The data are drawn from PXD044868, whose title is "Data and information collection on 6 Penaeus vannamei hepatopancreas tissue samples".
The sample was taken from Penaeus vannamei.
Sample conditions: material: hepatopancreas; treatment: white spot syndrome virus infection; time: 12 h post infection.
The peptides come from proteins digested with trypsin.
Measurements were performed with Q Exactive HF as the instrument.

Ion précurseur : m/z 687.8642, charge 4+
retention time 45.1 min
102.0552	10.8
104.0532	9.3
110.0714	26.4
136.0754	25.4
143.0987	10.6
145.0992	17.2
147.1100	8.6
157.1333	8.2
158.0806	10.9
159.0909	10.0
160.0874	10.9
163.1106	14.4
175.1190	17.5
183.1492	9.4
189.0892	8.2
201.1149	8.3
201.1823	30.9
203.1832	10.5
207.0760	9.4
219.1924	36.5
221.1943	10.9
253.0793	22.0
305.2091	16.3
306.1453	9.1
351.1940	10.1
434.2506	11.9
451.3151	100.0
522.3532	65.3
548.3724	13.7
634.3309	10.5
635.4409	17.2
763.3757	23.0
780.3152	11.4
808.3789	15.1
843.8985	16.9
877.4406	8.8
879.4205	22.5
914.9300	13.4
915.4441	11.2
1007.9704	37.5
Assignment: [iTRAQ8plex]-EAEEPSDMATIHAAAEGVLAK[iTRAQ8plex] (very high)
Mods: an iTRAQ 8-plex tag on the N-terminus and an iTRAQ 8-plex tag on K21
Chemical formula: C104[13C]14H194N30[15N]2O40S
Theoretical neutral mass: 2747.4261 Da
Precursor error: +0.6 ppm
Backbone bonds with an ion: 11 of 20
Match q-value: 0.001
Taxon: Penaeus vannamei
Neutral mass: 2747.428 Da
Residues whose order the peaks leave open: A2-E3, P5-H12, E16-G17
Fragment assignments: 102.06 imm E; 104.05 imm M; 110.07 imm H; 305.21 cleaved tag; 434.25 b1; 451.32 y1; 522.35 y2; 634.33 b3; 635.44 y3; 763.38 b4; 808.38 b12(2+); 843.90 b13(2+); 879.42 b14(2+); 914.93 b15(2+); 1007.97 b17(2+)